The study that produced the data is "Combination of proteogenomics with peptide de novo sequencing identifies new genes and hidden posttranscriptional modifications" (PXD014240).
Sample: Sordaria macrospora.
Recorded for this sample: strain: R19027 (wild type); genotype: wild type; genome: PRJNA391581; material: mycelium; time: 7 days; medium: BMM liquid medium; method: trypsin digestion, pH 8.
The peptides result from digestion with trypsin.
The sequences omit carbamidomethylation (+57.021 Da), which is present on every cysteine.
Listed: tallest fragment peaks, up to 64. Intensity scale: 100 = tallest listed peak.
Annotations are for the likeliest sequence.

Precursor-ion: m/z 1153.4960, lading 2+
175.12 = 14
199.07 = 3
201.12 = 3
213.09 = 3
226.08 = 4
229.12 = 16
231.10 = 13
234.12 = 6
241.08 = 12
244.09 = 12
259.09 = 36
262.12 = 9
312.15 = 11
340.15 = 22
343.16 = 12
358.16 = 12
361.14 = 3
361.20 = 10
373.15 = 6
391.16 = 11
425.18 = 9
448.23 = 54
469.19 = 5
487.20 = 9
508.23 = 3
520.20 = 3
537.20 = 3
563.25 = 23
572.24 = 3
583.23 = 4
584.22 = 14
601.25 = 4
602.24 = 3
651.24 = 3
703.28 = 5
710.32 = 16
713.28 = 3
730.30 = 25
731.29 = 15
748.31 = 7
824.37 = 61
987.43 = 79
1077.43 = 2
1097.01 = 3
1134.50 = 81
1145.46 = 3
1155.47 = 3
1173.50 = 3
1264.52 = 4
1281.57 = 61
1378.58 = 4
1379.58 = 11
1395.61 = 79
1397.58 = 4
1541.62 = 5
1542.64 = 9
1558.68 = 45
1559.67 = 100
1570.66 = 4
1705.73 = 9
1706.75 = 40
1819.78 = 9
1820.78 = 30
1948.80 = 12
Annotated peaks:
  175.12 y1
  201.12 internal-EV-CO
  226.08 internal-EN-H2O
  229.12 internal-EV
  231.10 a2
  234.12 internal-NF-CO
  241.08 b2-H2O
  244.09 internal-EN
  259.09 b2
  262.12 internal-NF
  340.15 b3-H2O
  343.16 internal-VEN
  358.16 b3
  361.20 y2
  373.15 internal-ENF-H2O
  391.16 internal-ENF
  425.18 internal-NFY
  448.23 y3
  469.19 b4-H2O
  487.20 b4
  563.25 y4
  583.23 b5-H2O
  584.22 b5-NH3
  710.32 y5
  730.30 b6-H2O
  731.29 b6-NH3
  748.31 b6
  824.37 y6
  987.43 y7
  1134.50 y8
  1155.47 b9-NH3
  1281.57 y9
  1378.58 y10-NH3
  1395.61 y10
  1558.68 y11
  1705.73 y12
  1819.78 y13
  1948.80 y14
What it could be: {"EEVENFYNFFYNFDSWR": "99%"}
Modifications: none
Backbone bonds with an ion: 15 of 16
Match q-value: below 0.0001
Taxon: Sordaria macrospora
Precursor neutral mass: 2304.977 Da
Stretches of unproven order: none